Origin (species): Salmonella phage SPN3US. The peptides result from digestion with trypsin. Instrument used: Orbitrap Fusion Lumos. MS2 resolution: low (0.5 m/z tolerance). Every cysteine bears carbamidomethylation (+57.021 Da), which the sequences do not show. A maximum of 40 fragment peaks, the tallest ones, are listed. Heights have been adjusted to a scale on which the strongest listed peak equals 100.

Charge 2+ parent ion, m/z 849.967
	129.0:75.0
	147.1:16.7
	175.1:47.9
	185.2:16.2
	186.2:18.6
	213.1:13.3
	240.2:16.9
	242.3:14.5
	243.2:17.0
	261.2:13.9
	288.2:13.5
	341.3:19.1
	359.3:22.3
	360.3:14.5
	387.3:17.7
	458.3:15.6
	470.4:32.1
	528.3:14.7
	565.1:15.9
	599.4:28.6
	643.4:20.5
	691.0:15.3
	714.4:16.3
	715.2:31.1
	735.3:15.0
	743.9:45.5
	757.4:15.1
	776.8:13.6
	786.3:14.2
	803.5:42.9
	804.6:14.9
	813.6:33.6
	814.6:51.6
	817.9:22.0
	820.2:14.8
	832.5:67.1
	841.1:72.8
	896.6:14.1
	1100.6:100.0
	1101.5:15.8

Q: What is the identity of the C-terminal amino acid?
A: Arginine (R)

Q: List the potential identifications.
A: VLKEEPSIPVETTTR, 99%

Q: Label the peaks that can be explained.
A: 175.1 y1, 185.2 a2, 213.1 b2, 341.3 b3, 359.3 y3-H2O, 470.4 b4, 599.4 b5, 743.9 y13²⁺, 803.5 y7, 804.6 y7+i, 841.1 prec-H2O²⁺, 896.6 b8, 1100.6 y10, 1101.5 y10+i

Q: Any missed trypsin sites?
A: No cut occurred after K3, so the count is 1.

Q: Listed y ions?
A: y1, y7, y10 and y13.